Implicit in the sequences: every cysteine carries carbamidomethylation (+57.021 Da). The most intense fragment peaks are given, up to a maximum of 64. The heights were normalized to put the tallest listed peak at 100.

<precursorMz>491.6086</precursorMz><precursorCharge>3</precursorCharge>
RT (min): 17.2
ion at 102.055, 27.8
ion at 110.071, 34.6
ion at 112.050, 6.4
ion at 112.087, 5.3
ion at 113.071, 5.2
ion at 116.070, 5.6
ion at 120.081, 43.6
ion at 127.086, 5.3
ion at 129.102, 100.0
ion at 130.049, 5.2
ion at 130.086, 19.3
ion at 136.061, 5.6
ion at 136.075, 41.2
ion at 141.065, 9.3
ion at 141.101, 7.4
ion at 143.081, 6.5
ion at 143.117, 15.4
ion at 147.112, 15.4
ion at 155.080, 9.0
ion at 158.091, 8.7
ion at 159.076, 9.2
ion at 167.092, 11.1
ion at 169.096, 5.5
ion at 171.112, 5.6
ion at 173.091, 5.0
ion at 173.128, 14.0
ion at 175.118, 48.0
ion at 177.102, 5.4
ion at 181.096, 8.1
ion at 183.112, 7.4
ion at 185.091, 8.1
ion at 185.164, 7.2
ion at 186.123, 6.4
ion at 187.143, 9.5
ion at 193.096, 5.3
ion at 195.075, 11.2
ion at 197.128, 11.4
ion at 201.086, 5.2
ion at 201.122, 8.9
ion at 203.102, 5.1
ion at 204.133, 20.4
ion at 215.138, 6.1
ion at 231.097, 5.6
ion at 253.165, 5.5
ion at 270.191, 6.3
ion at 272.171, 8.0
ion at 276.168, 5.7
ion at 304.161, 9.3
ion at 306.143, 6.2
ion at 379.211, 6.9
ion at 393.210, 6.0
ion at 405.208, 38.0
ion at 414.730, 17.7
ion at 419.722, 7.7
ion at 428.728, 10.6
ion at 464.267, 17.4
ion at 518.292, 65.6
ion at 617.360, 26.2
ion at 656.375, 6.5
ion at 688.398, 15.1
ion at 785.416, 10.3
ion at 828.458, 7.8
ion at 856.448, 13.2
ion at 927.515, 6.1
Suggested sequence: LRKEEEAVLTER
How sure: 0.99
Monoisotopic mass: 1471.7995 Da
Precursor mass error: +3.1 ppm
Cleavages seen: 8 of 11
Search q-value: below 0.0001
Protein match: Pre-mRNA polyadenylation factor Fip1 domain-containing protein (PHATRDRAFT_47463, B7G3G5)
Protein positions: 156-167
Organism: Phaeodactylum tricornutum
Precursor neutral mass: 1471.804 Da
Stretches of unproven order: L1-R2, K3-E5
What each peak is: y1 = 175.118, y2 = 304.161, y3 = 405.208, y4 = 518.292, y5 = 617.360, y6 = 688.398, b2 = 270.191, b5 = 656.375, b6 = 785.416, b6++ = 393.210, b7 = 856.448, b7++ = 428.728, y1-NH3 = 158.091, b2-NH3 = 253.165, b2-NH3++ = 127.086, b7-H2O++ = 419.722, a7 = 828.458, immonium E = 102.055, immonium R-NH3 = 112.087

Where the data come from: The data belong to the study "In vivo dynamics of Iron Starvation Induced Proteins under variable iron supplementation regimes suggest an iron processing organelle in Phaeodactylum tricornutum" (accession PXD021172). Taxon: Phaeodactylum tricornutum. The proteins underwent trypsin digestion. These spectra were measured on Q Exactive Plus.